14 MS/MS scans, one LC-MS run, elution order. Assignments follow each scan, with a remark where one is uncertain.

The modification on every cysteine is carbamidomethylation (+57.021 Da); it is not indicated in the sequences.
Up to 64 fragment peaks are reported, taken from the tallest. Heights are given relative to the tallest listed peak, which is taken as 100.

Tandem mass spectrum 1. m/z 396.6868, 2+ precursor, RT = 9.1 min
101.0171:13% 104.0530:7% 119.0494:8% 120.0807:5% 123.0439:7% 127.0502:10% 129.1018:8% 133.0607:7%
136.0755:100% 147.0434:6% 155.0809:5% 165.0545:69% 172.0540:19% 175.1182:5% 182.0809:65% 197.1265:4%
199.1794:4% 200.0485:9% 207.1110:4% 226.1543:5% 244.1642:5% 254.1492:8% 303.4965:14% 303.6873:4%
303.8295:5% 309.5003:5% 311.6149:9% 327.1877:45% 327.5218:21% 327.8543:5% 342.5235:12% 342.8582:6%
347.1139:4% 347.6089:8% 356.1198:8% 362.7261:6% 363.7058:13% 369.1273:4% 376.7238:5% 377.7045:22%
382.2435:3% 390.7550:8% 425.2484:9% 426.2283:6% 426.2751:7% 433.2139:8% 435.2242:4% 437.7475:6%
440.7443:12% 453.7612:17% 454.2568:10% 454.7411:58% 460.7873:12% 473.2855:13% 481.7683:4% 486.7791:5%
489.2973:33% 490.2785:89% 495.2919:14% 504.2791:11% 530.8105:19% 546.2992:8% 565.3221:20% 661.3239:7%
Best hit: MDISGNR [70%]
Interpreted peaks: 175.1182 [y1], 433.2139 [y4], 546.2992 [y5], 661.3239 [y6], 104.0530 [imm(M)]

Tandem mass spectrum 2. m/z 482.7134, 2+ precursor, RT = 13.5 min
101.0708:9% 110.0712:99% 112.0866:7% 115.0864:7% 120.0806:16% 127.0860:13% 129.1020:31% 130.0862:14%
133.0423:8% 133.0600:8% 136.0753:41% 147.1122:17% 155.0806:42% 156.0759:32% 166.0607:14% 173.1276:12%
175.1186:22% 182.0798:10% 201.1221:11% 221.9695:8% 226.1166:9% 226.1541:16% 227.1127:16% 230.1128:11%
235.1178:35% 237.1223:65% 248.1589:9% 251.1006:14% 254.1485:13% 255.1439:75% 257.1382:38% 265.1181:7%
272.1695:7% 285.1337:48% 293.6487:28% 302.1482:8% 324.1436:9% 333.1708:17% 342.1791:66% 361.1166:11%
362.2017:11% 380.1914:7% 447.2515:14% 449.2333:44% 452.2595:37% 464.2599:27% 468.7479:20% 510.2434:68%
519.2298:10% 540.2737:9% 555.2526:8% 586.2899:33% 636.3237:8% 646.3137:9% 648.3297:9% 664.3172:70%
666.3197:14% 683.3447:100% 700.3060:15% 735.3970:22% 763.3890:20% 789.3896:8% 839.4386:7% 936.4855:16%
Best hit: TYCAEIAH [35%]
Interpreted peaks: 156.0759 [y1], 227.1127 [y2], 540.2737 [y5], 700.3060 [y6], 265.1181 [b2], 226.1166 [y4-H2O++], 237.1223 [a2], 110.0712 [imm(H)], 133.0423 [imm(C(cam))], 136.0753 [imm(Y)]

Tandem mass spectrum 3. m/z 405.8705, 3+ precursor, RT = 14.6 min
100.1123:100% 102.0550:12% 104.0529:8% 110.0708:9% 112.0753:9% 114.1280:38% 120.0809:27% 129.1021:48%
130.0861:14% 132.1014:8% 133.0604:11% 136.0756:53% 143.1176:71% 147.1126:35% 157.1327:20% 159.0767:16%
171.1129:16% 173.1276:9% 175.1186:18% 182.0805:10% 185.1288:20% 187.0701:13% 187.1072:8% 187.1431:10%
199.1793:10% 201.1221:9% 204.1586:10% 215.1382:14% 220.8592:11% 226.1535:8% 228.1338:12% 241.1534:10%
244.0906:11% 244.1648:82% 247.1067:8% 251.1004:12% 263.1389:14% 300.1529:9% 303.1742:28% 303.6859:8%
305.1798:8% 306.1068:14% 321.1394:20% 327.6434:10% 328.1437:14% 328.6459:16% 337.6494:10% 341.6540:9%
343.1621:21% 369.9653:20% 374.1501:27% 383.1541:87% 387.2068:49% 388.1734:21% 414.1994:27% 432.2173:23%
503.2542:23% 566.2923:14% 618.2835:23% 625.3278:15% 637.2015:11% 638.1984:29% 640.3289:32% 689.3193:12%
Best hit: VQDAIADAEQR [90%]
Matched intensity: 15%
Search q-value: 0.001
Residues whose order the peaks leave open: V1-Q2
Interpreted peaks: 175.1186 [y1], 303.1742 [y2], 432.2173 [y3], 503.2542 [y4], 618.2835 [y5], 689.3193 [y6], 228.1338 [b2], 343.1621 [b3], 414.1994 [b4], 102.0550 [imm(E)]

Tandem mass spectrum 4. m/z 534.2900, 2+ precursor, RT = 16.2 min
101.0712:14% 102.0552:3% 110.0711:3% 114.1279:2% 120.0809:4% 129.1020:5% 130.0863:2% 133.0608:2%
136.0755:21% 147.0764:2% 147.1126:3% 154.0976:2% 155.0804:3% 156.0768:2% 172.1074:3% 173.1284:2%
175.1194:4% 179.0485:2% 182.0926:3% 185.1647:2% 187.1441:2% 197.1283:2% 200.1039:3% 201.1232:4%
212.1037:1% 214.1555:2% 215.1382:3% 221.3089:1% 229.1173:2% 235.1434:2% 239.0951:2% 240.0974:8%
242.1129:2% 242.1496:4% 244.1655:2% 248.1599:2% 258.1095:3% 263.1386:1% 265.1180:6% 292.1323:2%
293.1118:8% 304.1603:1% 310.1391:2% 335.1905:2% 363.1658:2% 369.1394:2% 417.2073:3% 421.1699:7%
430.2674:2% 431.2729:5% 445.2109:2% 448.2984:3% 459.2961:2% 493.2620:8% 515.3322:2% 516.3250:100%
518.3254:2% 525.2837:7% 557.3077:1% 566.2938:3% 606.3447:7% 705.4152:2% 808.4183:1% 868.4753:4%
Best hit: QAYVIGTSTK [99%]
Matched intensity: 28%
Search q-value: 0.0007
Residues whose order the peaks leave open: Q1-A2, G6-T7
Interpreted peaks: 147.1126 [y1], 248.1599 [y2], 335.1905 [y3], 493.2620 [y5], 606.3447 [y6], 705.4152 [y7], 868.4753 [y8], 200.1039 [b2], 363.1658 [b3], 129.1020 [y1-H2O], 130.0863 [y1-NH3], 182.0926 [b2-H2O], 445.2109 [b4-NH3], 557.3077 [b5-H2O], 101.0712 [a1], 172.1074 [a2], 525.2837 [p-H2O++], 136.0755 [imm(Y)]

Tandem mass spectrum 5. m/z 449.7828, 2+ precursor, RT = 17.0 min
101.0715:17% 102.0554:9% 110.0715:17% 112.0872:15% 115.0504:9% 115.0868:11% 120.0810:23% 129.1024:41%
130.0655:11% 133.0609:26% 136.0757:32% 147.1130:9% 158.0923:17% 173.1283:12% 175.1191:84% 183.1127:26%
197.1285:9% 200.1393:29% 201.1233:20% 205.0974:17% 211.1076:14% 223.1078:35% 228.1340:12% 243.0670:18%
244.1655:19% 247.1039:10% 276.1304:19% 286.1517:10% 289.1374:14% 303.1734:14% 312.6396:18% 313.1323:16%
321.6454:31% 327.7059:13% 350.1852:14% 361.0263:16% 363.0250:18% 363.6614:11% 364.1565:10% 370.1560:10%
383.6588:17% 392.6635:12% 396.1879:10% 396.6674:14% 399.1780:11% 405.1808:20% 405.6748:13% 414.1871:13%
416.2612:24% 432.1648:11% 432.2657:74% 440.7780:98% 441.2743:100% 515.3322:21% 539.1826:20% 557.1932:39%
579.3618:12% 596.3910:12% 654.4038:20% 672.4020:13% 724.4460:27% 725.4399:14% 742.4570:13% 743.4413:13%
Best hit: LNRVIQR [95%]
Matched intensity: 39%
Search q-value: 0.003
Residues whose order the peaks leave open: L1-N2
Interpreted peaks: 175.1191 [y1], 303.1734 [y2], 416.2612 [y3], 515.3322 [y4], 228.1340 [b2], 596.3910 [b5], 724.4460 [b6], 158.0923 [y1-NH3], 286.1517 [y2-NH3], 654.4038 [y5-NH3], 327.7059 [y5-NH3++], 211.1076 [b2-NH3], 579.3618 [b5-NH3], 200.1393 [a2], 440.7780 [p-H2O++], 441.2743 [p-NH3++], 101.0715 [imm(Q)], 112.0872 [imm(R-NH3)]

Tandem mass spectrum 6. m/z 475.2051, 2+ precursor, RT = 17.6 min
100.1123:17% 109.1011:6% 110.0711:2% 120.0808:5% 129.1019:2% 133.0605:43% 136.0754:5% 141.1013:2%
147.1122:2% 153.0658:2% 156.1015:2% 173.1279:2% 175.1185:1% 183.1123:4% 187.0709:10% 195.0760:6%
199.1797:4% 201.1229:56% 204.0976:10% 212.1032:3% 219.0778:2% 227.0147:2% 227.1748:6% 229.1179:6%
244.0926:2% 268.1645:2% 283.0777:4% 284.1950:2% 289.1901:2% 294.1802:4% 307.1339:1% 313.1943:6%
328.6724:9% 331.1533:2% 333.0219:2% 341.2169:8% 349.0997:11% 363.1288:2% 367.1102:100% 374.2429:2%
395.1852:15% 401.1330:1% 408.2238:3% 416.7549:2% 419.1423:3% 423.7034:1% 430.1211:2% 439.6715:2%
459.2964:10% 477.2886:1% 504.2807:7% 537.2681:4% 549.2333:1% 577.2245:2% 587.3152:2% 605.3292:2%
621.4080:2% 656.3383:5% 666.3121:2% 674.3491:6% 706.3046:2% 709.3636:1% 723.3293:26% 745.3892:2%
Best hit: unknown

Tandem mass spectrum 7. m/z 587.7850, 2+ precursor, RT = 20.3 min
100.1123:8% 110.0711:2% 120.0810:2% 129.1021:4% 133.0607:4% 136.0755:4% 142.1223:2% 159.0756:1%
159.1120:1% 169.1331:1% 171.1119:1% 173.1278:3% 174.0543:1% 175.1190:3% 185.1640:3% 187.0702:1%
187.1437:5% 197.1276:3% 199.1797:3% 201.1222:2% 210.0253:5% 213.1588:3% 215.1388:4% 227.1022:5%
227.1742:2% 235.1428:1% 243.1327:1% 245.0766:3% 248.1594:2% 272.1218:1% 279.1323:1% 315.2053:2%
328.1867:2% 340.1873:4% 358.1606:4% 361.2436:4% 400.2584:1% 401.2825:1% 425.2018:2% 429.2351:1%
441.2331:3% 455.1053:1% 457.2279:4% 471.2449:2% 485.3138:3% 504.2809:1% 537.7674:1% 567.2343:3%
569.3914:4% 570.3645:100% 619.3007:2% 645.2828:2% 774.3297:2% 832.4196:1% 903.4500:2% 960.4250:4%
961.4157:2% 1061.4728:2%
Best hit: ITSVEGYYDK [80%]
Interpreted peaks: 425.2018 [y3], 645.2828 [y5], 774.3297 [y6], 960.4250 [y8], 1061.4728 [y9], 215.1388 [b2], 129.1021 [y1-H2O], 197.1276 [b2-H2O], 187.1437 [a2], 136.0755 [imm(Y)]

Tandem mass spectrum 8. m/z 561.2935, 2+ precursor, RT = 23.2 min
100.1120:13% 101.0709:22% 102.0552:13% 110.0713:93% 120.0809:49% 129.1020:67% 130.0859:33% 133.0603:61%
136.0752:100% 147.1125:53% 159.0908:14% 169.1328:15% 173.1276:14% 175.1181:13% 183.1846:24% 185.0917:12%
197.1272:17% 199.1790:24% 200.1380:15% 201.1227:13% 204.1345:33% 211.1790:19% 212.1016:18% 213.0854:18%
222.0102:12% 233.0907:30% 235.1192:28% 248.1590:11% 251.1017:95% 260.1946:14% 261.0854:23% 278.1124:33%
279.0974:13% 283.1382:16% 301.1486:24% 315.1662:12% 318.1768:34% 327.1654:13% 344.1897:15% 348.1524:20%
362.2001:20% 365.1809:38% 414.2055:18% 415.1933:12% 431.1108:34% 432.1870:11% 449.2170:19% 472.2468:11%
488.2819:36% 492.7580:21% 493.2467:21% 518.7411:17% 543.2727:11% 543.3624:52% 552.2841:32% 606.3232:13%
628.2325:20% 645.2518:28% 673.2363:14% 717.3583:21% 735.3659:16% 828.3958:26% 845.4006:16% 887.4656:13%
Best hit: HPDWSPAAIK [40%]
Interpreted peaks: 147.1125 [y1], 260.1946 [y2], 887.4656 [y8], 492.7580 [y9++], 235.1192 [b2], 129.1020 [y1-H2O], 130.0859 [y1-NH3], 552.2841 [p-H2O++], 110.0713 [imm(H)], 159.0908 [imm(W)]

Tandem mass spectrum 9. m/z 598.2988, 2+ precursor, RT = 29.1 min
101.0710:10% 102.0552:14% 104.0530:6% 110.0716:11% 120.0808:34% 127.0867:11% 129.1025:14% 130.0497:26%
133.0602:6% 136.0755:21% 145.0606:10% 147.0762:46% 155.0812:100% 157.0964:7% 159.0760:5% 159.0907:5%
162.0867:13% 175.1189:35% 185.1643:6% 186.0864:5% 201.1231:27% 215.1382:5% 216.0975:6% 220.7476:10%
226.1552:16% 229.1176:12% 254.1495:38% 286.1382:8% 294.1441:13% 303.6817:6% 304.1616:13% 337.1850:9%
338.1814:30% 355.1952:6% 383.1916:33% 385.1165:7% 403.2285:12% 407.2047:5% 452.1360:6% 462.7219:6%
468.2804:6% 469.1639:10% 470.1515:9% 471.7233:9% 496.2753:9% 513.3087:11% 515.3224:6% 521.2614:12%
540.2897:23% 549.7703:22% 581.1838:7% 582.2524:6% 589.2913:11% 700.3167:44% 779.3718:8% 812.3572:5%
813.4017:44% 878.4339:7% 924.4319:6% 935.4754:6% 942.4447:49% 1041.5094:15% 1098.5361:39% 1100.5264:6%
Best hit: PGVELCHVER [99%]
Matched intensity: 64%
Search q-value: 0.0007
Residues whose order the peaks leave open: none
Interpreted peaks: 175.1189 [y1], 304.1616 [y2], 403.2285 [y3], 540.2897 [y4], 700.3167 [y5], 813.4017 [y6], 407.2047 [y6++], 942.4447 [y7], 471.7233 [y7++], 1041.5094 [y8], 521.2614 [y8++], 1098.5361 [y9], 549.7703 [y9++], 155.0812 [b2], 254.1495 [b3], 383.1916 [b4], 496.2753 [b5], 924.4319 [y7-H2O], 462.7219 [y7-H2O++], 127.0867 [a2], 226.1552 [a3], 355.1952 [a4], 468.2804 [a5], 589.2913 [p-H2O++], 129.1025 [int(GV-CO)], 157.0964 [int(GV)], 201.1231 [int(VE-CO)], 229.1176 [int(VE)], 286.1382 [int(GVE)], 102.0552 [imm(E)], 110.0716 [imm(H)]

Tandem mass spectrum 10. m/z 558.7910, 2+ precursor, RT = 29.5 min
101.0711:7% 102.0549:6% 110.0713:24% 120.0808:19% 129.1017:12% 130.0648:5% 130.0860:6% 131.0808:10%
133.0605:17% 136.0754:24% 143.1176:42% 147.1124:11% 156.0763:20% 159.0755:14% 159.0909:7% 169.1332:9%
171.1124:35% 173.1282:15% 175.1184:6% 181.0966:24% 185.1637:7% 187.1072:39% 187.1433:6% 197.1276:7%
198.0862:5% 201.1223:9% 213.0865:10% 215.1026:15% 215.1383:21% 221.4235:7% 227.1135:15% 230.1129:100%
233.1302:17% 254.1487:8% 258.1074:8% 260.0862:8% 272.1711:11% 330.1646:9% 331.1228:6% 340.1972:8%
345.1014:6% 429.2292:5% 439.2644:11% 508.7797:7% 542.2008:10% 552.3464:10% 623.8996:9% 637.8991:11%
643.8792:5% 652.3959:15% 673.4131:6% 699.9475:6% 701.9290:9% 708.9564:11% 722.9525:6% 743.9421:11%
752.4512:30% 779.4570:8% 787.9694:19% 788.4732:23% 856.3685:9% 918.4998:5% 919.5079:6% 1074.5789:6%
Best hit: ASGDYAIVIAH [95%]
Matched intensity: 17%
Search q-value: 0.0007
Residues whose order the peaks leave open: A1-S2, G3-D4, Y5-A6
Interpreted peaks: 156.0763 [y1], 227.1135 [y2], 340.1972 [y3], 439.2644 [y4], 552.3464 [y5], 159.0755 [b2], 331.1228 [b4], 198.0862 [b3-H2O], 131.0808 [a2], 110.0713 [imm(H)], 136.0754 [imm(Y)]

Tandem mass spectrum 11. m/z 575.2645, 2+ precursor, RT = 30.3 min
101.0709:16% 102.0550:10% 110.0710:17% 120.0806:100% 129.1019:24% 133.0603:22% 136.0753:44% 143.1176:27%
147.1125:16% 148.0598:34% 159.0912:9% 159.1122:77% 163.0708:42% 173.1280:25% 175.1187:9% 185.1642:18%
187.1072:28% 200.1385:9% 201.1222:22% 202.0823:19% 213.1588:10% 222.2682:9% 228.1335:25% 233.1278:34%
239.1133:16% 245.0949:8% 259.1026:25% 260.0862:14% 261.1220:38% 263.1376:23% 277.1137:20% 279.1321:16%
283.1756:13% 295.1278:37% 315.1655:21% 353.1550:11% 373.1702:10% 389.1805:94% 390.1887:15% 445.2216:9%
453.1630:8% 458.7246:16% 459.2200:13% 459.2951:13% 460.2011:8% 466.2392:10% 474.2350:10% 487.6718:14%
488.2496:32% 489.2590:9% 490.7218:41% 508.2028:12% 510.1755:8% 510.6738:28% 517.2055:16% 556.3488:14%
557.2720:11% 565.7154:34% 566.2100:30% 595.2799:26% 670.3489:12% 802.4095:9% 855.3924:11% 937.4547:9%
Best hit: THNLEPYFE [80%]
Interpreted peaks: 148.0598 [y1], 295.1278 [y2], 239.1133 [b2], 353.1550 [b3], 466.2392 [b4], 595.2799 [b5], 855.3924 [b7], 277.1137 [y2-H2O], 102.0550 [imm(E)], 110.0710 [imm(H)], 120.0806 [imm(F)], 136.0753 [imm(Y)]

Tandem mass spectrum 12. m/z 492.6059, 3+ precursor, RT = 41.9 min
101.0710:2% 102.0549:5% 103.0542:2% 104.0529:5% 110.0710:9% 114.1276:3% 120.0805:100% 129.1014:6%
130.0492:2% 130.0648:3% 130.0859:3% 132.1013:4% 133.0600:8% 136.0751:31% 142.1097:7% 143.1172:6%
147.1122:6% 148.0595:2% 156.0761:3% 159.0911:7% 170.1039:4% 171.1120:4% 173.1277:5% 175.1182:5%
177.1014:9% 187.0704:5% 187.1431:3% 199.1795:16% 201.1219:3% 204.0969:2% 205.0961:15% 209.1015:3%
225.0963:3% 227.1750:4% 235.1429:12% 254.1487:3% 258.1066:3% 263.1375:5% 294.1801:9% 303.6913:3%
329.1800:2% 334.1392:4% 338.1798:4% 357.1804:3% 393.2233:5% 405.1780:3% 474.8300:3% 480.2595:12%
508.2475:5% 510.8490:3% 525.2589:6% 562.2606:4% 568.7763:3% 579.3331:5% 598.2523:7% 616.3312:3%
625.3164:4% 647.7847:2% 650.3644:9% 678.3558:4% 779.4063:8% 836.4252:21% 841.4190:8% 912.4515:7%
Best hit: LLLSHAYAVDAFR [98%]
Matched intensity: 52%
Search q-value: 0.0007
Residues whose order the peaks leave open: A8-V9, A11-F12
Interpreted peaks: 175.1182 [y1], 393.2233 [y3], 508.2475 [y4], 678.3558 [y6], 841.4190 [y7], 912.4515 [y8], 525.2589 [y9++], 568.7763 [y10++], 625.3164 [y11++], 227.1750 [b2], 199.1795 [a2], 143.1172 [int(AV-CO)], 171.1120 [int(AV)], 173.1277 [int(LS-CO)], 187.0704 [int(DA)], 201.1219 [int(LS)], 209.1015 [int(HA)], 225.0963 [int(SH)], 334.1392 [int(DAF)], 338.1798 [int(LSH)], 110.0710 [imm(H)], 120.0805 [imm(F)], 136.0751 [imm(Y)]

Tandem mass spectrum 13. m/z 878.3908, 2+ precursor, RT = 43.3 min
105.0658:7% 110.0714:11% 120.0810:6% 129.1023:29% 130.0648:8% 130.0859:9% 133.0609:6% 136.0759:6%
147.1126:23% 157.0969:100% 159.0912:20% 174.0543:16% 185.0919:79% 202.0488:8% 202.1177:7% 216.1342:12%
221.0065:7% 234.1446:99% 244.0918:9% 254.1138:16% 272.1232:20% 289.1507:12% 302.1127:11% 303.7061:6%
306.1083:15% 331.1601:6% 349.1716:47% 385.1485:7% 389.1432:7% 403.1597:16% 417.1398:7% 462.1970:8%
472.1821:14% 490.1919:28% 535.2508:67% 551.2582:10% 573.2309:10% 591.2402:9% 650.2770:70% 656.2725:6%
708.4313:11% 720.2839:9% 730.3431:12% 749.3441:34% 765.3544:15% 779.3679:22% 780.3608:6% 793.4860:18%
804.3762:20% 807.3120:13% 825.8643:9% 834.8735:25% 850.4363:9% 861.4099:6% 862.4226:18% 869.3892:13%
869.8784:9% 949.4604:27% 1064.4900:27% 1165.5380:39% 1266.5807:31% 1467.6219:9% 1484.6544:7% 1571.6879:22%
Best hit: SPSW[+31.9898]TTDSLVDWDSK [90%]
Matched intensity: 81%
Residues whose order the peaks leave open: none
Interpreted peaks: 147.1126 [y1], 234.1446 [y2], 349.1716 [y3], 535.2508 [y4], 650.2770 [y5], 749.3441 [y6], 862.4226 [y7], 949.4604 [y8], 1064.4900 [y9], 1165.5380 [y10], 1266.5807 [y11], 1484.6544 [y12], 1571.6879 [y13], 834.8735 [y14++], 185.0919 [b2], 272.1232 [b3], 490.1919 [b4], 591.2402 [b5], 807.3120 [b7], 129.1023 [y1-H2O], 130.0859 [y1-NH3], 216.1342 [y2-H2O], 331.1601 [y3-H2O], 1467.6219 [y12-NH3], 825.8643 [y14-H2O++], 254.1138 [b3-H2O], 472.1821 [b4-H2O], 573.2309 [b5-H2O], 157.0969 [a2], 462.1970 [a4], 869.3892 [p-H2O++], 869.8784 [p-NH3++], 302.1127 [int(DW)], 306.1083 [int(SW[+31.9898])], 385.1485 [int(PSW[+31.9898]-H2O)], 389.1432 [int(WDS)], 403.1597 [int(PSW[+31.9898])], 417.1398 [int(DWD)], 720.2839 [int(PSW[+31.9898]TTD)], 159.0912 [imm(W)]

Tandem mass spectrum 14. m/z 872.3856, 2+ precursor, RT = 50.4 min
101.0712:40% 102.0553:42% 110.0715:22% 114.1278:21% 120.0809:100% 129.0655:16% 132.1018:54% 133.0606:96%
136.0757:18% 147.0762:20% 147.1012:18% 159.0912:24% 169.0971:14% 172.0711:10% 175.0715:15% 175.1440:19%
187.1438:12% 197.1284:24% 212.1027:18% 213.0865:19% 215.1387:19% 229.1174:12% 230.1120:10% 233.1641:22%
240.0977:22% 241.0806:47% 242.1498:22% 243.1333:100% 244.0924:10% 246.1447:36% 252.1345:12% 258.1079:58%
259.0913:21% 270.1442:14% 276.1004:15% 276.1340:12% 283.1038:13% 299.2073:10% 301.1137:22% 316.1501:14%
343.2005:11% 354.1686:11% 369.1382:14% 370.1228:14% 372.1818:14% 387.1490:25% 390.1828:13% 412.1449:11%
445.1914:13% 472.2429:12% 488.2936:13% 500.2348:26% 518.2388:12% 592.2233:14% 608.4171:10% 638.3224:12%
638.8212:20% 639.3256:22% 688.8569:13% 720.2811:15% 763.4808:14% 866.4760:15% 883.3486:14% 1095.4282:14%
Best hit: SDLEM[+15.9949]QYETLQEEL [99%]
Matched intensity: 32%
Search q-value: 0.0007
Residues whose order the peaks leave open: S1-L3, E8-L10
Interpreted peaks: 132.1018 [y1], 390.1828 [y3], 518.2388 [y4], 316.1501 [b3], 445.1914 [b4], 592.2233 [b5], 720.2811 [b6], 883.3486 [b7], 243.1333 [y2-H2O], 372.1818 [y3-H2O], 500.2348 [y4-H2O], 1095.4282 [b9-H2O], 175.0715 [a2], 369.1382 [int(QEE-H2O)], 387.1490 [int(QEE)], 101.0712 [imm(Q)], 102.0553 [imm(E)], 136.0757 [imm(Y)]

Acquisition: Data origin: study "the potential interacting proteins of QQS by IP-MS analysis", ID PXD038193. Origin (species): Arabidopsis thaliana. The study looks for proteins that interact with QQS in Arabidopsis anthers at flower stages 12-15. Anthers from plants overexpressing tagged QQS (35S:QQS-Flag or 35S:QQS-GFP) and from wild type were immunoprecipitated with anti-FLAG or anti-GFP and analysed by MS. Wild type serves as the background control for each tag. The sample: material: anthers; time: flower stage 12-15; genotype: wild type; extract: anti-GFP immunoprecipitation. Digestion protease: trypsin. Acquisition: HCD on LTQ.